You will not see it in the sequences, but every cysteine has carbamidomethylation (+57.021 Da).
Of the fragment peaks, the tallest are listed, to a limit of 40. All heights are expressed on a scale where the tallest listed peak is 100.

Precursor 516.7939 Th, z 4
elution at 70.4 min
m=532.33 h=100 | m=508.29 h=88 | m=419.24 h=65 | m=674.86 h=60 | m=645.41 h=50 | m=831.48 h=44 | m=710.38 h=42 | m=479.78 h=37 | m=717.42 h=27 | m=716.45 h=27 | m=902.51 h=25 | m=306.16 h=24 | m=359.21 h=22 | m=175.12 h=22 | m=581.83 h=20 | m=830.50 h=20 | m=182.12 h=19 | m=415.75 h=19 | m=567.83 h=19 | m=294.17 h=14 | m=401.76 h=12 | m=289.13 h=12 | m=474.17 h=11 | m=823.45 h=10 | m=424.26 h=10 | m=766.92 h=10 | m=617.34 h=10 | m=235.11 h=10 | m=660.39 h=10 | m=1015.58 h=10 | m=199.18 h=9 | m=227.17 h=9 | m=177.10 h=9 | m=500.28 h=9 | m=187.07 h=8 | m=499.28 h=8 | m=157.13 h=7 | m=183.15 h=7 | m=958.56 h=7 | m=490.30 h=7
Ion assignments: y4 532.33 | b10(2+) 508.29 | y3 419.24 | b13(2+) 674.86 | y5 645.41 | y7 831.48 | b14(2+) 710.38 | b9(2+) 479.78 | b7 717.42 | y6 716.45 | y8 902.51 | y2 306.16 | b7(2+) 359.21 | y1 175.12 | b11(2+) 581.83 | b8 830.50 | b8(2+) 415.75 | b2 294.17 | y2-NH3 289.13 | b15(2+) 766.92 | b12(2+) 617.34 | b6 660.39 | b10 1015.58 | internal-LI-CO 199.18 | internal-LI 227.17 | internal-AD 187.07 | b10-H2O(2+) 499.28 | b9 958.56
Assignment: HRPVGIGIQGFADALILMR
Conf.: 0.99
PTMs: none | Formula: C93H154N28O23S | Calculated monoisotopic mass: 2063.1462 Da | Mass error: +0.1 ppm | Matched intensity: 86% | Bonds covered: 14 of 18 | Observed mass: 2063.146 Da

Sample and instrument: The analysed material came from Drosophila melanogaster. The sample: material: ovary; genotype: transgenic Zucchini-TurboID; treatment: bait: Zucchini-TurboID; extract: streptavidin-enriched biotinylated peptides. The proteins were cleaved with trypsin. The mass spectrometer used was Orbitrap Eclipse, with HCD as the fragmentation method.